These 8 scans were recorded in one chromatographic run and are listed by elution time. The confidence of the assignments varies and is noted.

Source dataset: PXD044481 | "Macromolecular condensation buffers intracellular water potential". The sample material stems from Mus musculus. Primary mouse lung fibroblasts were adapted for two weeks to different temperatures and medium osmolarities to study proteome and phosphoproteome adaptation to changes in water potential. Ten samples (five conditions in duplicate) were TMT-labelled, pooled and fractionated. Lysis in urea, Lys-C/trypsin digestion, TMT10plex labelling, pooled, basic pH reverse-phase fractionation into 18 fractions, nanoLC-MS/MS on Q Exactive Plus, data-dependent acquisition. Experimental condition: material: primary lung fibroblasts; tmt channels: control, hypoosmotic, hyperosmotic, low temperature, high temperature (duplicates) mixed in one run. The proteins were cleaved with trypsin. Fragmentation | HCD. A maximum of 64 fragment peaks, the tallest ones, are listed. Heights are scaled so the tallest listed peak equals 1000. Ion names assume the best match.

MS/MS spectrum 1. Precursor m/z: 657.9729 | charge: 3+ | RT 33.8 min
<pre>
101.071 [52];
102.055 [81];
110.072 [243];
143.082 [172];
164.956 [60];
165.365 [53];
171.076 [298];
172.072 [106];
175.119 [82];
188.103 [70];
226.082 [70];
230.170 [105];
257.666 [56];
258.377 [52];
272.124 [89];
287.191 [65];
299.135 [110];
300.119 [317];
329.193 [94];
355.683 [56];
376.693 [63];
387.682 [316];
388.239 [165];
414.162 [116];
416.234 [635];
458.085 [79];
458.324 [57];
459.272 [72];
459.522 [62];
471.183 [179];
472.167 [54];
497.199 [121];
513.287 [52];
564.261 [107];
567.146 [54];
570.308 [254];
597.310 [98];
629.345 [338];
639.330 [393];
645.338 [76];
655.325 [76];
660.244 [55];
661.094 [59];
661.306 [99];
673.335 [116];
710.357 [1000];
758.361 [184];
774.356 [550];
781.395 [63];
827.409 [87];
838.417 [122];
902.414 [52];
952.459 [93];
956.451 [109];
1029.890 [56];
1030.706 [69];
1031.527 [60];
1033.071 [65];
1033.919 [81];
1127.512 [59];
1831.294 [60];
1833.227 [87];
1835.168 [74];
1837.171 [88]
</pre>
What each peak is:
  175.119 y1
  329.193 y3
  661.306 y6
  774.356 y7
  387.682 y7^2
  902.414 y9
  287.191 b1
  416.234 b2
  513.287 b3
  570.308 b4
  827.409 b7
  956.451 b8
  1127.512 b10
  597.310 y6-64
  710.357 y7-64
  355.683 y7-64^2
  781.395 y8-64
  838.417 y9-64
  952.459 y10-64
  639.330 b5-18
  388.239 a2
  299.135 P(ox)GQ internal
  300.119 P(ox)GE internal
  414.162 P(ox)GEN internal
  471.183 P(ox)GENG internal
  101.071 Imm-Q
  102.055 Imm-E
  230.170 cleaved tag
Top hit: (tmt)-GEPGSP(ox)GENGAP(ox)GQM(ox)GPR
Reliability: about even

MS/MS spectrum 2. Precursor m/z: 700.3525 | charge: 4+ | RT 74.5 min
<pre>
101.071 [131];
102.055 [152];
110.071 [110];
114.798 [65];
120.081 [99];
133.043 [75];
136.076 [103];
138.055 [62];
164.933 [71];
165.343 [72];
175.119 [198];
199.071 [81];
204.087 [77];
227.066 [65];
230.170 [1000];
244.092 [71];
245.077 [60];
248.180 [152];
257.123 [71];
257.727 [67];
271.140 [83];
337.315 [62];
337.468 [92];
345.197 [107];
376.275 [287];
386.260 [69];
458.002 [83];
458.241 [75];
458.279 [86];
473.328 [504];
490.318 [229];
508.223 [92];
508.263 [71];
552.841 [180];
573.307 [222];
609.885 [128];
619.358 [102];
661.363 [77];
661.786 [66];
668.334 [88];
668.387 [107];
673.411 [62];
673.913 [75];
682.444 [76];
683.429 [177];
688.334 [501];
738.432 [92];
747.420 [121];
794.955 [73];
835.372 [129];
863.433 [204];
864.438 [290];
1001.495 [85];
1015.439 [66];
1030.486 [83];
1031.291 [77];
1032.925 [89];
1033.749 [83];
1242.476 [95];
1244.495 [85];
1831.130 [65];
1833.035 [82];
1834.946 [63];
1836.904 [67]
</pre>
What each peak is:
  376.275 y1
  490.318 y2
  619.358 y3
  747.420 y4
  552.841 y5^2
  673.411 y7^2
  794.955 y9^2
  345.197 b1
  458.279 b2
  573.307 b3
  688.334 b4
  835.372 b5
  1015.439 b7-64
  101.071 Imm-Q
  102.055 Imm-E
  230.170 cleaved tag
  673.913 y7^2 M+1
Top hit: (tmt)-DLDDM(ox)EDENEQLK(tmt)QENK(tmt) isolated at M+2
Reliability: almost certain
Theoretical neutral mass: 2795.3740 Da
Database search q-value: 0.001
Residues whose order the peaks leave open: E6-E8, N9-E10, Q11-L12

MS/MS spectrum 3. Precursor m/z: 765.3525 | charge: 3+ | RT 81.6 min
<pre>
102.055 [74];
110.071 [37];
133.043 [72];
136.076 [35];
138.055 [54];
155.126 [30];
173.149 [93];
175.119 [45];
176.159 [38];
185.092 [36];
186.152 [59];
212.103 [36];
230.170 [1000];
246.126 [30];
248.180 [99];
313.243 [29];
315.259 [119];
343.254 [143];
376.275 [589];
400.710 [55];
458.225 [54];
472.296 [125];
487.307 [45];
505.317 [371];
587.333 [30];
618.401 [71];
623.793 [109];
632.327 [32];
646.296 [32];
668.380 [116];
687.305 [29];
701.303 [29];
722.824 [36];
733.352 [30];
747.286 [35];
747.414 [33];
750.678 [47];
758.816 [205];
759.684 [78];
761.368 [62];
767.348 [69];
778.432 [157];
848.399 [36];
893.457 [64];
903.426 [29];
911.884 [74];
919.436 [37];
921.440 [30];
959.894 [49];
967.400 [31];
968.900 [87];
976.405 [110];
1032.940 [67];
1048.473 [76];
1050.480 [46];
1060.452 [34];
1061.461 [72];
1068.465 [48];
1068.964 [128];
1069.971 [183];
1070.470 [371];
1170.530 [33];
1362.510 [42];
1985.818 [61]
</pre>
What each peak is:
  376.275 y1
  505.317 y2
  618.401 y3
  778.432 y4
  893.457 y5
  623.793 y8^2
  767.348 y11^2
  911.884 y13^2
  976.405 y14^2
  343.254 b1
  472.296 b2
  632.327 b3
  761.368 b4
  848.399 b5
  919.436 b6
  1048.473 b7
  487.307 y2-18
  967.400 y14-18^2
  315.259 a1
  759.684 precursor-17^3
  102.055 Imm-E
  133.043 Imm-C(cam)
  230.170 cleaved tag
Top hit: (tmt)-IEC(cam)ESAETTEDC(cam)IEK(tmt), carrying a sodium ion in place of a proton (+21.982 Da) at an undetermined site
Reliability: highly likely

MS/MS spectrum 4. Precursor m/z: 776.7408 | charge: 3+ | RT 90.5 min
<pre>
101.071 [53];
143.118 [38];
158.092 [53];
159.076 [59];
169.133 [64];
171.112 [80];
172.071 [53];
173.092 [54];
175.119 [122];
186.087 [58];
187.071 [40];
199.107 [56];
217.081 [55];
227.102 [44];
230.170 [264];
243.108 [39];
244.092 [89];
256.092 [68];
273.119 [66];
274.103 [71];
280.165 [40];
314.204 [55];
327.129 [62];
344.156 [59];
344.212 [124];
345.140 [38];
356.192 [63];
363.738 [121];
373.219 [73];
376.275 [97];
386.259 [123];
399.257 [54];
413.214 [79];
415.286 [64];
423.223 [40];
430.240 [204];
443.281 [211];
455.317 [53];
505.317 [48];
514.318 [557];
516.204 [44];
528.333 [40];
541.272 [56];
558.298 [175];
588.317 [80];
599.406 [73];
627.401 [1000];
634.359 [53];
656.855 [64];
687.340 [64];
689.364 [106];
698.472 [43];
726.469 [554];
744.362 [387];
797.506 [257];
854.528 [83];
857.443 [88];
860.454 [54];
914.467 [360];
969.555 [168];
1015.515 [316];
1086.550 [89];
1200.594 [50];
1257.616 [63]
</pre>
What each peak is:
  175.119 y1
  373.219 y3
  430.240 y4
  558.298 y5
  687.340 y6
  744.362 y7
  857.443 y8
  914.467 y9
  1015.515 y10
  1086.550 y11
  1200.594 y12
  1257.616 y13
  344.212 b1
  443.281 b2
  514.318 b3
  627.401 b4
  726.469 b5
  797.506 b6
  854.528 b7
  969.555 b8
  158.092 y1-17
  356.192 y3-17
  413.214 y4-17
  541.272 y5-17
  415.286 a2
  599.406 a4
  698.472 a5
  143.118 VA-28 internal
  159.076 TG internal
  171.112 VA internal
  172.071 GN internal
  173.092 AT internal
  186.087 NA internal
  187.071 GE internal
  199.107 PT internal
  217.081 DT internal
  243.108 GNA internal
  244.092 AGD internal
  256.092 GDT-18 internal
  273.119 TGN internal
  274.103 GDT internal
  344.156 TGNA internal
  345.140 AGDT internal
  101.071 Imm-Q
  230.170 cleaved tag
Top hit: (tmt)-NVALVAGDTGNATGLGEQGPTR isolated at M+1
Reliability: almost certain
Theoretical neutral mass: 2326.2080 Da
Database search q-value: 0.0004
Residues whose order the peaks leave open: P20-T21

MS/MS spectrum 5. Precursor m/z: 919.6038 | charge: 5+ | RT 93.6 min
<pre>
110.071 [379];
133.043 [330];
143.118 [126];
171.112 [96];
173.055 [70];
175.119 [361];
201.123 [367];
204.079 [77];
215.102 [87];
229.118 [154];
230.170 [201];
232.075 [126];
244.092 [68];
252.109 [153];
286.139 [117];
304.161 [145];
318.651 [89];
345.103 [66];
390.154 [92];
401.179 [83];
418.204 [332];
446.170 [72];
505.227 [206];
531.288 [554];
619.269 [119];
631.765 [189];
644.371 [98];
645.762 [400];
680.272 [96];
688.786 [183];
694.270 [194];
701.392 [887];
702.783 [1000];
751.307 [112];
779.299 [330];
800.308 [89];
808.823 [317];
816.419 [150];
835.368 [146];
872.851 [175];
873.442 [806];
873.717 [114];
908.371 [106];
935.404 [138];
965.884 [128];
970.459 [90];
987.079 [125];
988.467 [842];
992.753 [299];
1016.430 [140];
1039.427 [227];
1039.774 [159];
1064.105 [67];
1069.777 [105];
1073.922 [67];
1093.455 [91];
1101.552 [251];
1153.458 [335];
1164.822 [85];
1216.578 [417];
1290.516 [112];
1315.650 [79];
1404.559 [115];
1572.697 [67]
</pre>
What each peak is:
  175.119 y1
  304.161 y2
  418.204 y3
  531.288 y4
  644.371 y5
  701.392 y6
  816.419 y7
  873.442 y8
  988.467 y9
  1101.552 y10
  1216.578 y11
  1315.650 y12
  505.227 b2
  619.269 b3
  779.299 b4
  1153.458 b7
  1290.516 b8
  645.762 b8^2
  1404.559 b9
  702.783 b9^2
  751.307 b10^2
  808.823 b11^2
  872.851 b12^2
  908.371 b13^2
  965.884 b14^2
  1073.922 b16^2
  835.368 b17^3
  935.404 b20^3
  992.753 b22^3
  1069.777 b24^3
  1093.455 b25^3
  1164.822 b27^3
  401.179 y3-17
  970.459 y9-18
  694.270 b9-17^2
  800.308 b11-17^2
  143.118 AV-28 internal
  171.112 AV internal
  173.055 GD internal
  201.123 DI-28 internal
  204.079 AC(cam)-28 internal
  215.102 VD internal
  229.118 DI internal
  232.075 AC(cam) internal
  244.092 DQ internal
  252.109 NH internal
  286.139 AVD internal
  345.103 DGDG internal
  446.170 C(cam)AVD internal
  110.071 Imm-H
  133.043 Imm-C(cam)
  230.170 cleaved tag
Top hit: (tmt)-C(cam)DNC(cam)PYNHNPDQADTDK(tmt)NGEGDAC(cam)AVDIDGDGILNER isolated at M+1
Reliability: more likely than not
Other possibilities: (tmt)-C(cam)DNC(cam)PYNHNPDQADTDK(tmt)N(deam)GEGDAC(cam)AVDIDGDGILNER, less likely

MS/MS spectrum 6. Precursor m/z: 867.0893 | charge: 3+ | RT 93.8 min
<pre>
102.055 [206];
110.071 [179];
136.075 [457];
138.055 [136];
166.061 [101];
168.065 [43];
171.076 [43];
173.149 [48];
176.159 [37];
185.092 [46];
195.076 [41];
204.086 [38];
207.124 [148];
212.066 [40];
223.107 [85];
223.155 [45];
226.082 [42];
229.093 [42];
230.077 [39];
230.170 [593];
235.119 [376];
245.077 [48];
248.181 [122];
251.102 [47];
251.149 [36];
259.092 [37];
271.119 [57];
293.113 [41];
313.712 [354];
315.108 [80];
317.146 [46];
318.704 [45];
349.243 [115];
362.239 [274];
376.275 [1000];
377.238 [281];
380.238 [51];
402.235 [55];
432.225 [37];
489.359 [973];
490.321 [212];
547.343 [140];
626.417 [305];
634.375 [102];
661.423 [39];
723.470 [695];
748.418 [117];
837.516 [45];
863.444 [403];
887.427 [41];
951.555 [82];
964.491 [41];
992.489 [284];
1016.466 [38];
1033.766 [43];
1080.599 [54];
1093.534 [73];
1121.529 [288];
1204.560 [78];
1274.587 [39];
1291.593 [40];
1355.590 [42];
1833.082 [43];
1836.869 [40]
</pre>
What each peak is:
  376.275 y1
  489.359 y2
  626.417 y3
  313.712 y3^2
  723.470 y4
  362.239 y4^2
  837.516 y5
  951.555 y6
  1080.599 y7
  377.238 b1
  490.321 b2
  547.343 b3
  634.375 b4
  748.418 b5
  863.444 b6
  992.489 b7
  1121.529 b8
  1355.590 b10
  1204.560 b9-64
  1291.593 b10-64
  349.243 a1
  964.491 a7
  1093.534 a8
  207.124 PH-28 internal
  223.107 SY-28 internal
  223.155 HI-28 internal
  229.093 NN internal
  230.077 ND internal
  235.119 PH internal
  245.077 DE internal
  251.102 SY internal
  251.149 HI internal
  259.092 EE internal
  293.113 YE internal
  102.055 Imm-E
  110.071 Imm-H
  136.075 Imm-Y
  230.170 cleaved tag
Top hit: (tmt)-FLGSNDEEM(ox)SYENNPHIK(tmt) isolated at M+1
Reliability: almost certain
Theoretical neutral mass: 2597.2474 Da
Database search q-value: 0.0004
Residues whose order the peaks leave open: M9-S10

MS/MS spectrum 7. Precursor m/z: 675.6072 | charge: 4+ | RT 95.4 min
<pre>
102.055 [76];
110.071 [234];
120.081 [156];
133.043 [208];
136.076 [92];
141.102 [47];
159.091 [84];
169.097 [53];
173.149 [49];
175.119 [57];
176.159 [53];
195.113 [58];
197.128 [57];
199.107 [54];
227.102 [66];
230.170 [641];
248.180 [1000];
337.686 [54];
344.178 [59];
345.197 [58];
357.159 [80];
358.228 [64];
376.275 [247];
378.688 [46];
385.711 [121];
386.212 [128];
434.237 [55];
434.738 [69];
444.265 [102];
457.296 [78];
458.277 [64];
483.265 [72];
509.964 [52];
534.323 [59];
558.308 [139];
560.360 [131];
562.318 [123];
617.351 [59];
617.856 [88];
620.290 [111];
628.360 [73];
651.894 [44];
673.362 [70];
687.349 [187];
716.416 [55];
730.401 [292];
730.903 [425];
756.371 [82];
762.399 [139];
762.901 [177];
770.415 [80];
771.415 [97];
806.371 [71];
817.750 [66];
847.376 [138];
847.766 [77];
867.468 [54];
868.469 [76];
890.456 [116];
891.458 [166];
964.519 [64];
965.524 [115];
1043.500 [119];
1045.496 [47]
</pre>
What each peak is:
  376.275 y1
  762.399 y9^2
  345.197 b1
  444.265 b2
  558.308 b3
  687.349 b4
  847.376 b5
  730.401 y9-64^2
  1043.500 b7-18
  102.055 Imm-E
  133.043 Imm-C(cam)
  230.170 cleaved tag
  730.903 y9-64^2 M+1
  762.901 y9^2 M+1
Top hit: (tmt)-DVNEC(cam)LTIPEAC(cam)K(tmt)GEM(ox)K(tmt) isolated at M+2
Reliability: more likely than not
Other possibilities: (tmt)-DVNEC(cam)LTIP(ox)EAC(cam)K(tmt)GEMK(tmt) isolated at M+2, less likely

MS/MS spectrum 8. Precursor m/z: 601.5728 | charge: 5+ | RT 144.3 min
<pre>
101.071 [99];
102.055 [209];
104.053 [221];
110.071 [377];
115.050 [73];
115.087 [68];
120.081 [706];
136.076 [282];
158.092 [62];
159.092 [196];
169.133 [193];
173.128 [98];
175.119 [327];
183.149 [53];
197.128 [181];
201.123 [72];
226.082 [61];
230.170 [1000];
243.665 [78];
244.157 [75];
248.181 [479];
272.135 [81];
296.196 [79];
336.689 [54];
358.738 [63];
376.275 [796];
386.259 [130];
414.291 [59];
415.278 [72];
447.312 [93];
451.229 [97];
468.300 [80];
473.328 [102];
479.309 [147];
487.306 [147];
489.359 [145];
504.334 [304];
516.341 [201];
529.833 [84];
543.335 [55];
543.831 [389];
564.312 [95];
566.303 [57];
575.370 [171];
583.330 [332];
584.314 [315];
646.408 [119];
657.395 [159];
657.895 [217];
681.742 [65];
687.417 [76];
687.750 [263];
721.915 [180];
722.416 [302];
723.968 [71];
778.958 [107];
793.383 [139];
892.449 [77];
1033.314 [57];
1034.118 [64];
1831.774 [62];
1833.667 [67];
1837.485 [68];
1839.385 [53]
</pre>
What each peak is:
  376.275 y1
  504.334 y2
  575.370 y3
  646.408 y4
  358.738 b2^2
  415.278 b3^2
  479.309 b4^2
  543.831 b5^2
  657.395 b7^2
  721.915 b8^2
  687.417 b11^3
  487.306 y2-17
  244.157 y2-17^2
  296.196 PVV internal
  101.071 Imm-Q
  102.055 Imm-E
  120.081 Imm-F
  230.170 cleaved tag
  657.895 b7^2 M+1
  687.750 b11^3 M+1
  722.416 b8^2 M+1
Top hit: (tmt)-K(tmt)ELQELNELFK(tmt)PVVAAQK(tmt) isolated at M+3
Reliability: almost certain
Theoretical neutral mass: 2999.8195 Da
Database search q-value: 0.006
Residues whose order the peaks leave open: K1-E2, L6-N7, L9-K11, P12-V14